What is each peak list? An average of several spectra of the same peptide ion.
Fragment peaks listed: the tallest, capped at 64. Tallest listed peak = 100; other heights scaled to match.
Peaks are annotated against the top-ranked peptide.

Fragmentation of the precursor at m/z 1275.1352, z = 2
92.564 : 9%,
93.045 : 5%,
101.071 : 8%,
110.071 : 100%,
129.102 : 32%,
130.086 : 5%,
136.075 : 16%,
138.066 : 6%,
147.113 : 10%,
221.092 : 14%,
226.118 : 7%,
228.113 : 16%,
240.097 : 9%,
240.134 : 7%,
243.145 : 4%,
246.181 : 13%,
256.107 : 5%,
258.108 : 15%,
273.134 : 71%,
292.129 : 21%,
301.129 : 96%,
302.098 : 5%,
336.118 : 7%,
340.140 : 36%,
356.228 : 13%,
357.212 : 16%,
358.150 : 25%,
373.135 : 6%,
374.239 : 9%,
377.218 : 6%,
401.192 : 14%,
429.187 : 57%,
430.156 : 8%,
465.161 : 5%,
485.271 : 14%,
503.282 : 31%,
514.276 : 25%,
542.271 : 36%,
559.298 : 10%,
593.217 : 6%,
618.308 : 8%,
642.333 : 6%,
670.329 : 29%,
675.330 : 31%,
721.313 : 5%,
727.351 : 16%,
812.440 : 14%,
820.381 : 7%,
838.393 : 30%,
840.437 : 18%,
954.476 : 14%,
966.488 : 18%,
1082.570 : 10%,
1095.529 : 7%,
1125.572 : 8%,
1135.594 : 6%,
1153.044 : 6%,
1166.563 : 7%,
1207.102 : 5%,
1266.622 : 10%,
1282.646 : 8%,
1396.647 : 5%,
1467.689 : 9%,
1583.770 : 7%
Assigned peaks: 101.071 immonium Q | 110.071 immonium H | 129.102 y1-H2O | 130.086 y1-NH3 | 136.075 immonium Y | 147.113 y1 | 221.092 YG internal | 240.097 EQ-H2O internal | 243.145 NK internal | 246.181 y2 | 258.108 EQ internal | 273.134 a2 | 292.129 YGA internal | 301.129 b2 | 302.098 GDE internal | 336.118 YGD internal | 340.140 b3-H2O | 356.228 y3-H2O | 357.212 y3-NH3 | 358.150 b3 | 373.135 DEQ internal | 374.239 y3 | 401.192 a4 | 429.187 b4 | 430.156 GDEQ internal | 465.161 YGDE internal | 485.271 y4-H2O | 503.282 y4 | 514.276 a5 | 542.271 b5 | 618.308 y5 | 642.333 a6 | 670.329 b6 | 675.330 y6 | 727.351 b7 | 812.440 a8 | 820.381 y7-H2O | 838.393 y7 | 840.437 b8 | 954.476 b9 | 966.488 y8 | 1082.570 b10 | 1095.529 y9 | 1135.594 b11-H2O | 1166.563 y10 | 1266.622 precursor-NH3++ | 1282.646 b12 | 1396.647 y12 | 1467.689 y13 | 1583.770 b15
Likeliest peptide: HYGALQGLNKAETAEKYGDEQVK
Estimated confidence: firm
Lower-ranked matches: n/a
Calculated mass: 2548.2558 Da | Share of listed intensity explained: 91% | From protein: 2,3-bisphosphoglycerate-dependent phosphoglycerate mutase (gpmA, P62707) | Taxon: Escherichia coli

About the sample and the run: The analysed material came from Escherichia coli. Fragmentation: HCD.